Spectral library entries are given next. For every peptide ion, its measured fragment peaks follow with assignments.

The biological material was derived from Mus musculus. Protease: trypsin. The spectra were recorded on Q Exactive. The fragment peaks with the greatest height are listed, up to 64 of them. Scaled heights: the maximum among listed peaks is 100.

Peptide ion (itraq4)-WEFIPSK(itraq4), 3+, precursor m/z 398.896
	(101.023;8)
	(110.071;13)
	(112.087;4)
	(120.081;69) "immonium F"
	(129.055;5)
	(130.065;9)
	(133.043;4)
	(136.076;23)
	(145.108;52) "whole tag"
	(154.048;4)
	(157.097;5)
	(158.092;7)
	(159.091;7) "immonium W"
	(163.118;11)
	(165.055;11)
	(175.119;20)
	(182.081;12)
	(186.091;4)
	(200.628;4)
	(202.131;3)
	(223.107;3)
	(227.097;3)
	(228.182;7)
	(230.199;3)
	(233.165;4)
	(238.154;15) "y3++"
	(246.193;7)
	(264.183;3)
	(291.215;72) "y1"
	(292.177;12)
	(301.199;9)
	(303.193;7) "a1"
	(327.214;8)
	(331.189;36) "b1"
	(344.172;4)
	(360.236;7) "y2-H2O"
	(361.198;8)
	(365.194;3)
	(370.221;4)
	(371.209;8)
	(376.243;3)
	(378.247;100) "y2"
	(380.207;4)
	(388.231;23)
	(390.285;4)
	(404.301;4)
	(405.261;12)
	(406.729;8)
	(430.242;3)
	(432.235;13) "a2"
	(436.221;7)
	(436.276;3)
	(450.201;6)
	(457.289;5) "y3-H2O"
	(460.231;58) "b2"
	(475.300;53) "y3"
	(516.289;3)
	(547.302;4)
	(561.353;3)
	(579.304;26) "a3"
	(607.300;28) "b3"
	(650.339;6)
	(652.307;23)
	(692.386;4)
Estimated probability: 95%